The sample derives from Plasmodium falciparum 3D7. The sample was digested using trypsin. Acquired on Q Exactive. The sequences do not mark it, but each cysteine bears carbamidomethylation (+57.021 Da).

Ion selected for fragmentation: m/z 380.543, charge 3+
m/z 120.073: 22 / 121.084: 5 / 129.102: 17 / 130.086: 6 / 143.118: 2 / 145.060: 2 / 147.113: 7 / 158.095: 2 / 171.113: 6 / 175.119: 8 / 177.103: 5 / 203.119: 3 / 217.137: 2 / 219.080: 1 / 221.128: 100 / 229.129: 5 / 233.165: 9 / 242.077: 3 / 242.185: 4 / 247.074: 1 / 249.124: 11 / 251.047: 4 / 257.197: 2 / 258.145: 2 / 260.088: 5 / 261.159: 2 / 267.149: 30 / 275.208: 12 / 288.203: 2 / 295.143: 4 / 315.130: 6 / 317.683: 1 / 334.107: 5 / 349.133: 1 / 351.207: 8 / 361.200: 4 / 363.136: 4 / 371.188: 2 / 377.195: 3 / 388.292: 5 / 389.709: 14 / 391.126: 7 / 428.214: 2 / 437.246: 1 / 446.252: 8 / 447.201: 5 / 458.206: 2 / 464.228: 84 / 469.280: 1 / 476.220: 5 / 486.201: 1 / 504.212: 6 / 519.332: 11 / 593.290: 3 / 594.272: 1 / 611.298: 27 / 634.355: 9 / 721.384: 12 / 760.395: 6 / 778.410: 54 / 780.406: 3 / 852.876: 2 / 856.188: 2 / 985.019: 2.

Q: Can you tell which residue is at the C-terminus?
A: K, that is, lysine.

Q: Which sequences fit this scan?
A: TFLGSDMIKK (firm)

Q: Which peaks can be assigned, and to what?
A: y1-H2O (129.102), y1-NH3 (130.086), int(LG-CO) (143.118), int(GS) (145.060), y1 (147.113), int(LG) (171.113), int(DM-CO) (219.080), a2 (221.128), int(FL-CO) (233.165), int(GSD-H2O) (242.077), int(IK) (242.185), int(DM) (247.074), b2 (249.124), y2-H2O (257.197), int(LGS) (258.145), int(GSD) (260.088), int(FL) (261.159), y2 (275.208), y5++ (317.683), int(SDM) (334.107), y6++ (361.200), y3 (388.292), y7++ (389.709), int(GSDM) (391.126), y8-H2O++ (437.246), y8++ (446.252), y4 (519.332), y5 (634.355), y6 (721.384), y7-H2O (760.395), y7 (778.410)

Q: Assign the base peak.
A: m/z 221.128 is labelled a2, which refers to the first 2 residues (TF), charge 1+, minus CO.

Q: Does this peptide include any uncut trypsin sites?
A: missed=1; after K9.

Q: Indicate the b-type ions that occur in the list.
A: b2.